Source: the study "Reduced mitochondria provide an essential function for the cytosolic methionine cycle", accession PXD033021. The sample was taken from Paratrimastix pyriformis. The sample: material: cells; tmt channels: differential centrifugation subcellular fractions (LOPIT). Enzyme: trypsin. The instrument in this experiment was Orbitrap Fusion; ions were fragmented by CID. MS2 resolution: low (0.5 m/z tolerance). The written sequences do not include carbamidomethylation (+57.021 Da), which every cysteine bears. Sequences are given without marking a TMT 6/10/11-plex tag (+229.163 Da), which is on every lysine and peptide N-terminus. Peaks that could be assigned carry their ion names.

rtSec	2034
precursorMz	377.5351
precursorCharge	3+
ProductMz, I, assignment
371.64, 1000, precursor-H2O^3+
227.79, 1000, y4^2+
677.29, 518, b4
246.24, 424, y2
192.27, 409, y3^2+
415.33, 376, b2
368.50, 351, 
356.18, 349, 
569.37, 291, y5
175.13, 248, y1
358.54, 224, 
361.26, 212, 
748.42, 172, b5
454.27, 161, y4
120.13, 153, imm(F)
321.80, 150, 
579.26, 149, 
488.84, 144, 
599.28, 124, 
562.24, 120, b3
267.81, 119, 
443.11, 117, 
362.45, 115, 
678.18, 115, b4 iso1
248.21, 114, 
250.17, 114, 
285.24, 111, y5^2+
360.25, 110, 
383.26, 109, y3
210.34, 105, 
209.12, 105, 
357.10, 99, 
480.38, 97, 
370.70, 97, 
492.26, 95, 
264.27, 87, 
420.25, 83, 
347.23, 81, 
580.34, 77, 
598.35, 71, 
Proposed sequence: QGFDAHAR
Probability correct: 99%
Molecular formula: C46[13C]4H76N15[15N]O14 | Monoisotopic mass: 1129.5831 Da | Precursor mass error: +0.3 ppm | Intensity explained: 61% | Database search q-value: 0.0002 | Protein match: TmcB/TmcC TPR repeats domain-containing protein (PAPYR_9430, A0ABQ8UCG6) | Protein positions: 196-203 | Taxon: Paratrimastix pyriformis | Precursor neutral mass: 1129.583 Da | Order not shown by the fragments: Q1-G2